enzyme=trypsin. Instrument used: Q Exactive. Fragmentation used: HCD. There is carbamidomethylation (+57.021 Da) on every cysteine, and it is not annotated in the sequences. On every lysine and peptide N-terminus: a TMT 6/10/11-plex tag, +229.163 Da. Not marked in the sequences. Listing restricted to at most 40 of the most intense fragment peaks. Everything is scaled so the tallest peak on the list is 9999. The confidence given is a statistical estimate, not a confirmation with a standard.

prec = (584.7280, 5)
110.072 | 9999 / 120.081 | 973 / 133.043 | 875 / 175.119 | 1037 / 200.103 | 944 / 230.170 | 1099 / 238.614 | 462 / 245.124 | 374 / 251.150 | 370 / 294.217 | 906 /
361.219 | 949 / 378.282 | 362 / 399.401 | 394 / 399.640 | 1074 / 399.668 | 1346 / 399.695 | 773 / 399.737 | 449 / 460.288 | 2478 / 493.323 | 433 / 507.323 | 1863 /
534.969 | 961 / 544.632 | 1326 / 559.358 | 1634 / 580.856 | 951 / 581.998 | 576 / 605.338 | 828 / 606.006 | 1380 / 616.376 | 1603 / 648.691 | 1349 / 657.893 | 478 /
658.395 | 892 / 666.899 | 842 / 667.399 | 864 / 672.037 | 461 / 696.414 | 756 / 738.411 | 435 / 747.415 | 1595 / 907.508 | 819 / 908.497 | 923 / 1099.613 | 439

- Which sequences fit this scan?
  KPVTEFATCHLAQAPNHVVVSR (99%)

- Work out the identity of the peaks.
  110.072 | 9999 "imm H" / 120.081 | 973 "imm F" / 133.043 | 875 "imm C(cam)" / 175.119 | 1037 "y1" / 200.103 | 944 "int AQ" / 230.170 | 1099 "tag ion" / 238.614 | 462 "unknown" / 245.124 | 374 "y2-NH3" / 251.150 | 370 "int HL" / 294.217 | 906 "b1^2+" /
361.219 | 949 "y3" / 378.282 | 362 "unknown" / 399.401 | 394 "unknown" / 399.640 | 1074 "unknown" / 399.668 | 1346 "unknown" / 399.695 | 773 "unknown" / 399.737 | 449 "unknown" / 460.288 | 2478 "y4" / 493.323 | 433 "unknown" / 507.323 | 1863 "b5^2+" /
534.969 | 961 "unknown" / 544.632 | 1326 "unknown" / 559.358 | 1634 "y5" / 580.856 | 951 "b6^2+" / 581.998 | 576 "unknown" / 605.338 | 828 "b12^3+" / 606.006 | 1380 "unknown" / 616.376 | 1603 "b7^2+" / 648.691 | 1349 "unknown" / 657.893 | 478 "b8-H2O^2+" /
658.395 | 892 "unknown" / 666.899 | 842 "b8^2+" / 667.399 | 864 "b8^2+ isotope" / 672.037 | 461 "unknown" / 696.414 | 756 "y6" / 738.411 | 435 "unknown" / 747.415 | 1595 "unknown" / 907.508 | 819 "y8" / 908.497 | 923 "unknown" / 1099.613 | 439 "unknown"

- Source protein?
  Serotransferrin (Tf, P12346), residues 588 to 609 (other genes whose proteins hold it: 1).

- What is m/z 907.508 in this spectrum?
  The m/z 907.508 peak is y8, meaning the last 8 residues (PNHVVVSR), charge 1+.

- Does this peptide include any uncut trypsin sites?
  None were missed.

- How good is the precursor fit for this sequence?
  A theoretical m/z of 584.7264 puts the error at +2.8 ppm.